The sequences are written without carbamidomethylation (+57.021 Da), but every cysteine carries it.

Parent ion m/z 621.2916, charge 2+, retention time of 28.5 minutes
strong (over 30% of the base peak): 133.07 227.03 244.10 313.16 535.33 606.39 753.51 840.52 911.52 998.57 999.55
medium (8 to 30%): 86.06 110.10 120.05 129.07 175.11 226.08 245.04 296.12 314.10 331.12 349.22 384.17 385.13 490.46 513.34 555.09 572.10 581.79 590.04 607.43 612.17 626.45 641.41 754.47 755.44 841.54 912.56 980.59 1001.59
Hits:
#1 DQSASFASVSSR - confident
Precursor mass error: +0.2 ppm | Matched intensity: 75% | Cleavages seen: 8 of 11 | Protein: Uncharacterized protein (TGME49_230940, S8F2W9) | Protein positions: 699-710
Assigned peaks:
120.05  Imm-F
175.11  y1
226.08  b2-H2O
227.03  b2-NH3
244.10  b2
313.16  b3-H2O
331.12  b3
349.22  y3
384.17  b4-H2O
535.33  y5
606.39  y6
607.43  y6 M+1
612.17  precursor-H2O++
753.51  y7
754.47  y7 M+1
840.52  y8
841.54  y8 M+1
911.52  y9
912.56  y9 M+1
980.59  b10 or y10-H2O
998.57  y10
999.55  y10 M+1

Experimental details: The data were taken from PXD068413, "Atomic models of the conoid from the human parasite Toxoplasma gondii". In terms of species, the sample is from Toxoplasma gondii. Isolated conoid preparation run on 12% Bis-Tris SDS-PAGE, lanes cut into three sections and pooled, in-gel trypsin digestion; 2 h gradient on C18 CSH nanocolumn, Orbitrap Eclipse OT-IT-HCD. Digestion of the proteins employed trypsin. Recorded on Orbitrap Eclipse. The fragment scans are low resolution (about ±0.5 m/z).